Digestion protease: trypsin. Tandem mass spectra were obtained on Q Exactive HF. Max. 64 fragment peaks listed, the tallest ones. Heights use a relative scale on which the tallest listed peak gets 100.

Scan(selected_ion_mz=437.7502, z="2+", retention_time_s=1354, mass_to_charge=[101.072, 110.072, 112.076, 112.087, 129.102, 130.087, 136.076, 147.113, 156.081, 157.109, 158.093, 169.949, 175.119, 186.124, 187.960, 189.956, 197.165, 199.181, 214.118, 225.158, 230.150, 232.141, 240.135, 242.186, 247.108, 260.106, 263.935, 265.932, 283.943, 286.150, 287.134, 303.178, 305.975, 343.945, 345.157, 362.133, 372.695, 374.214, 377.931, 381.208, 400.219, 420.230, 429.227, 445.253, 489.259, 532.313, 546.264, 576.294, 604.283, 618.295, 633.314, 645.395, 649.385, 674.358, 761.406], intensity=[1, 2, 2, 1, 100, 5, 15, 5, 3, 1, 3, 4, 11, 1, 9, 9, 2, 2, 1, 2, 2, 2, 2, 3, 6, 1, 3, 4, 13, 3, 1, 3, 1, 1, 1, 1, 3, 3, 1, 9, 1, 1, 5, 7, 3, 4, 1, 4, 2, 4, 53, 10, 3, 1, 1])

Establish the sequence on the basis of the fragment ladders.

The precursor appears at m/z 437.7502 with charge 2+; its neutral mass is 873.486 Da.

The y series goes from the C-terminus, and its starting value is water plus a proton (19.018):
y1 175.119: +156.101 = R
y2 232.141: +57.022 = G
y3 303.178: +71.037 = A
y4 374.214: +71.036 = A
y5 445.253: +71.039 = A
y6 576.294: +131.041 = M
y7 633.314: +57.020 = G
y8 761.406: +128.092 = K
MH+ - last y ion: 113.09 = L/I

The peptide matched here is LKGMAAAGR; its mass is calculated as 873.485 Da. The steps do not tell L from I, so the letters chosen there are not shown by the ladders.

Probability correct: 0.99
Fragment assignments: y1 +R (175.119), y2 +G (232.141), y3 +A (303.178), y4 +A (374.214), y5 +A (445.253), y6 +M (576.294), y7 +G (633.314), y8 +K (761.406), y8^2 (381.208), b2 +LK (242.186), y1-18 (157.109), y1-17 (158.093), y3-17 (286.150), y8-17^2 (372.695), b2-17 (225.158), int. AAA (214.118), int. GMA (260.106), int. MAAA (345.157), imm R-17 (112.087)